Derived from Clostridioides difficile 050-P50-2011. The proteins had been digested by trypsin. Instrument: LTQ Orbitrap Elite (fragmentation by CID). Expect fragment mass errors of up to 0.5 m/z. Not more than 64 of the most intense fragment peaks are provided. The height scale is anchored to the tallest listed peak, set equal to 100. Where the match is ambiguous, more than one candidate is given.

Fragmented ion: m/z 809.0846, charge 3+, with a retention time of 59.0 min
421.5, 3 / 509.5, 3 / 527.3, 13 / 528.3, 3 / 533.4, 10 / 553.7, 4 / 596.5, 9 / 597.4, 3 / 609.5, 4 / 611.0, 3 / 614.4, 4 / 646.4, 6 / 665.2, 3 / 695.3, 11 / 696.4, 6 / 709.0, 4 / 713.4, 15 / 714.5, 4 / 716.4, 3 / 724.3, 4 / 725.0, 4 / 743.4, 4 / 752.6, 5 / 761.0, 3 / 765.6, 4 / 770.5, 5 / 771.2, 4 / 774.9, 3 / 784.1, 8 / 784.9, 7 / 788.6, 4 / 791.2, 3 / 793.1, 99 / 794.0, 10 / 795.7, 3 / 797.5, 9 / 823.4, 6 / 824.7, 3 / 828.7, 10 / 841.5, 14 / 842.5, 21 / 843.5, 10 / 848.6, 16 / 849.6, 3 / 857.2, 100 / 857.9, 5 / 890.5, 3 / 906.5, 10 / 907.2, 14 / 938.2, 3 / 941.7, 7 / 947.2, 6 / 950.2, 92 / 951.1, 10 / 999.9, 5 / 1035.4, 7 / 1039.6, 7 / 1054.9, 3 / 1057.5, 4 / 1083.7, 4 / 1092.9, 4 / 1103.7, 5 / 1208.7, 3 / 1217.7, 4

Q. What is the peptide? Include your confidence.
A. GLADAVSVGAPAAQNNM[Oxidation]PVILADSK [almost certain]

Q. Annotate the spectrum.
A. 533.4 = y(5), 646.4 = y(6), 842.5 = y(8), 1103.7 = y(10), 1217.7 = y(11), 709.0 = y(13)(2+), 793.1 = y(15)(2+), 828.7 = y(16)(2+), 857.2 = y(17)(2+), 906.5 = y(18)(2+), 950.2 = y(19)(2+), 527.3 = b(6), 614.4 = b(7), 713.4 = b(8), 770.5 = b(9), 841.5 = b(10), 1208.7 = b(14), 890.5 = b(19)(2+), 528.3 = b(6)+i, 714.5 = b(8)+i, 843.5 = y(8)+i